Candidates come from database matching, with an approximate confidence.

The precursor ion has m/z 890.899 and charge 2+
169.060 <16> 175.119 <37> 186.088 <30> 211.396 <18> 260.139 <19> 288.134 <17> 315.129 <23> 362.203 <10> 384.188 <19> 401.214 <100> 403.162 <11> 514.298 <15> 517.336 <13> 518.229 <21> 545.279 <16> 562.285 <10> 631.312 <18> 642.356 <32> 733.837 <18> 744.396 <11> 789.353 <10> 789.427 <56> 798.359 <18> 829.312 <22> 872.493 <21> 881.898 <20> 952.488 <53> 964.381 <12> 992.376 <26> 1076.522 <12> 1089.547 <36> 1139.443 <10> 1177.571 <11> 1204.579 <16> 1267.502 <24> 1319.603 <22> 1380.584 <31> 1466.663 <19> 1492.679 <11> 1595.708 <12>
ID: GQEFDDHYFGAIPER
Reliability: 0.99
Modifications: none
Molecular formula: C80H109N21O26
Intensity explained: 78%
Bond coverage: 11 of 14
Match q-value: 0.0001
Protein: Glutamate--ammonia ligase (glnN, P77970)
Protein positions: 253-267
Organism: Synechocystis sp.
Measured neutral mass: 1779.783 Da
Residues whose order the peaks leave open: G1-Q2, G10-A11, P13-E14
Interpreted peaks: 175.12 is y(1) +R | 401.21 is y(3) +PE | 514.30 is y(4) +I | 642.36 is y(6) +GA | 789.43 is y(7) +F | 952.49 is y(8) +Y | 1089.55 is y(9) +H | 545.28 is y(9)++ | 1204.58 is y(10) +D | 1319.60 is y(11) +D | 1466.66 is y(12) +F | 733.84 is y(12)++ | 1595.71 is y(13) +E | 798.36 is y(13)++ | 186.09 is b(2) +GQ | 315.13 is b(3) +E | 829.31 is b(7) | 992.38 is b(8) +Y | 1139.44 is b(9) +F | 1267.50 is b(11) +GA | 1380.58 is b(12) +I | 384.19 is y(3)-NH3 | 789.35 is y(13)-H2O++ | 169.06 is b(2)-NH3 | 964.38 is a(8) | 881.90 is precursor-H2O++
Likely also present: TWDAETSAQEVAESAGK/2 at m/z 890.40, with 288.13 is b(2) | 362.20 is y(4) | 403.16 is b(3) | 562.29 is y(6) | 1076.52 is y(11) | 1177.57 is y(12) | 1492.68 is y(15)

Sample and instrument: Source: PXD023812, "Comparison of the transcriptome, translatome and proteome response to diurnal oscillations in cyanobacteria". The biological material was derived from Synechocystis sp. PCC 6803 substr. GT-I. Recorded for this sample: strain: PCC 6803 substrain GT-I; material: cells; medium: BG-11; setting: turbidostat photobioreactor, artificial day-night light regime, 7% CO2. Protease: trypsin. Run on Q Exactive HF, fragmented with HCD.